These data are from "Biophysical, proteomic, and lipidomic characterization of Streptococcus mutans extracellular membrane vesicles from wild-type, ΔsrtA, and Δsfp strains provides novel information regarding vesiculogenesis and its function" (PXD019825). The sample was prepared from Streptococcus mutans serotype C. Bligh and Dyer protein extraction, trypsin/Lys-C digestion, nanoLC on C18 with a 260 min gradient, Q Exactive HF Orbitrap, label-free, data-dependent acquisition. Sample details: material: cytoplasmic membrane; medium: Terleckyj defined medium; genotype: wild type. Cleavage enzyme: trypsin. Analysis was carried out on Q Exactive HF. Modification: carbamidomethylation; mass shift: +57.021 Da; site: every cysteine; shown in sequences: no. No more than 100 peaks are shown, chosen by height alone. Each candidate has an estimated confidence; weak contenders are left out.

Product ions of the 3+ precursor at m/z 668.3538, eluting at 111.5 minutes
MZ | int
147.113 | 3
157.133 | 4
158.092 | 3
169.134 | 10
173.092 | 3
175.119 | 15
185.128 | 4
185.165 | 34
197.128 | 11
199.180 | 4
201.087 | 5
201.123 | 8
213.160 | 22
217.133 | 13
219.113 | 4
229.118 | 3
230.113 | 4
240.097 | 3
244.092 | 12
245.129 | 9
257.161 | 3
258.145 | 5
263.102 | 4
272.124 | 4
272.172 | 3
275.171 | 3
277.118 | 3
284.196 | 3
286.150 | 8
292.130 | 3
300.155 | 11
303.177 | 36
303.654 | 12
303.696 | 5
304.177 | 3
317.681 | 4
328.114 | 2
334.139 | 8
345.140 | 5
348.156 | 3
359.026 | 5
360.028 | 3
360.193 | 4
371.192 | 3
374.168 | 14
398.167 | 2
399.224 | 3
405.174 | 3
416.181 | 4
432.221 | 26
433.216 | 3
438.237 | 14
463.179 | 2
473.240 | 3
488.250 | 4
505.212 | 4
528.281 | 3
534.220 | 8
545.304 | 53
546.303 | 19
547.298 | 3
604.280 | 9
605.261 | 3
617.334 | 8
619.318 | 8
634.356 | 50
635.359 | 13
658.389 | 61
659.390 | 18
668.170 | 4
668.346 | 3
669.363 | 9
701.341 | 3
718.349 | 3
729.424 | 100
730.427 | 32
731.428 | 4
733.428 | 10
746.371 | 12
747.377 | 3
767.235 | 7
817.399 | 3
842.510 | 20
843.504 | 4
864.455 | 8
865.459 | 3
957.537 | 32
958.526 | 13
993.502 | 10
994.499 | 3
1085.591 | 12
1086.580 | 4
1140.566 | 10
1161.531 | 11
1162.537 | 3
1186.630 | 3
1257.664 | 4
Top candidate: VLADFAEATQDIAIIEQR
ID confidence: 99%
Calculated mass: 2002.0371 Da | Precursor mass error: +1.2 ppm | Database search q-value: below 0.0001 | Organism: Streptococcus mutans | Order taken from the database: V1-L2, F5-A6
Fragment assignments:
175.119 → y1 +R
303.177 → y2 +Q
432.221 → y3 +E
545.304 → y4 +I
658.389 → y5 +I
729.424 → y6 +A
842.510 → y7 +I
957.537 → y8 +D
1085.591 → y9 +Q
1186.630 → y10 +T
1257.664 → y11 +A
213.160 → b2 +VL
284.196 → b3 +A
399.224 → b4 +D
617.334 → b6 +FA
746.371 → b7 +E
817.399 → b8 +A
1161.531 → b11 +TQD
158.092 → y1-NH3
286.150 → y2-NH3
528.281 → b5-H2O
185.165 → a2
157.133 → int. LA-CO
173.092 → int. AT
185.128 → int. LA
201.087 → int. AE
201.123 → int. DI-CO
219.113 → int. FA
229.118 → int. DI
230.113 → int. TQ
244.092 → int. QD
263.102 → int. DF
272.124 → int. AEA
300.155 → int. LAD
334.139 → int. ADF
345.140 → int. TQD
348.156 → int. FAE
371.192 → int. IEQ
405.174 → int. ADFA
463.179 → int. DFAE
304.177 → y2 iso1
546.303 → y4 iso1
659.390 → y5 iso1
730.427 → y6 iso1
731.428 → y6 iso2
747.377 → b7 iso1
1162.537 → b11 iso1